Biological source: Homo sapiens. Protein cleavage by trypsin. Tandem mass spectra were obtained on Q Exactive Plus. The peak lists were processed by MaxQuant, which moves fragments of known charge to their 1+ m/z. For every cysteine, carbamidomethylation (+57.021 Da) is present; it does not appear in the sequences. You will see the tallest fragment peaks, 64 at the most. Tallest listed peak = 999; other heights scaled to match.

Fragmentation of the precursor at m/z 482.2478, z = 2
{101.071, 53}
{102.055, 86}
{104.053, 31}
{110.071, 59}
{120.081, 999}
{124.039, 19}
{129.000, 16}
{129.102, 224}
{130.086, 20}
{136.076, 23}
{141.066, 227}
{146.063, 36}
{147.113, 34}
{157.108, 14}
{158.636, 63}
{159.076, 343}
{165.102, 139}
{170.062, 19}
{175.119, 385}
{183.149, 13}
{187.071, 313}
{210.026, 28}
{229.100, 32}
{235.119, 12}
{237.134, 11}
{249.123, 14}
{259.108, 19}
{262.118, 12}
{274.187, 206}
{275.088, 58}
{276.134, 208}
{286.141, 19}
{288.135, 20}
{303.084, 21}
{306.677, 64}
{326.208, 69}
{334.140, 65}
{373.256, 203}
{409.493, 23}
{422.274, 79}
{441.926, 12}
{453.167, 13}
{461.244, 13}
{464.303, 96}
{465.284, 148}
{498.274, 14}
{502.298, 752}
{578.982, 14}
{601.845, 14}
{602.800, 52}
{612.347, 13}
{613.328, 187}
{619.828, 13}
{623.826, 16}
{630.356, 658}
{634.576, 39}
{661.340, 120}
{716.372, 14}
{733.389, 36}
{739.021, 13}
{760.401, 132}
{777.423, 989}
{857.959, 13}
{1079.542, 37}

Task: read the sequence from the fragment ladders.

The precursor at m/z 482.2478, charge 2+, has a neutral mass of 962.481 Da.

Reading the y ions from the C-terminus, with water plus a proton (19.018) as the start:
y1 175.119: +156.101 = R
y2 274.187: +99.068 = V
y3 373.256: +99.069 = V
y4 502.298: +129.042 = E
y5 630.356: +128.058 = Q
y6 777.423: +147.067 = F
The gap from the last y ion to the whole peptide (MH+) is 186.07, which corresponds to possibly W, or A + D, or E + G

Reading from the N-terminal end, the b series starts at a proton (1.007):
b? 187.071: +186.064 = possibly W, or A + D, or E + G
b? 334.140: +147.069 = F

So far the sequence reads [186.064 Da]FQEVVR, with masses in place of the unread parts.

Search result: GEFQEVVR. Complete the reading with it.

GE weighs 186.064, for the gap of 186.064.
The peptide's calculated mass is 962.482 Da.

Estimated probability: 99%
Matched peaks:
ion	m/z
imm(Q)	101.071
imm(E)	102.055
imm(F)	120.081
y1-H2O	157.108
a2	159.076
y1	175.119
b2	187.071
y2	274.187
int. FQ	276.134
y5-H2O++	306.677
b3	334.140
y3	373.256
y4	502.298
y5-H2O	612.347
y5-NH3	613.328
y5	630.356
y6-NH3	760.401
y6	777.423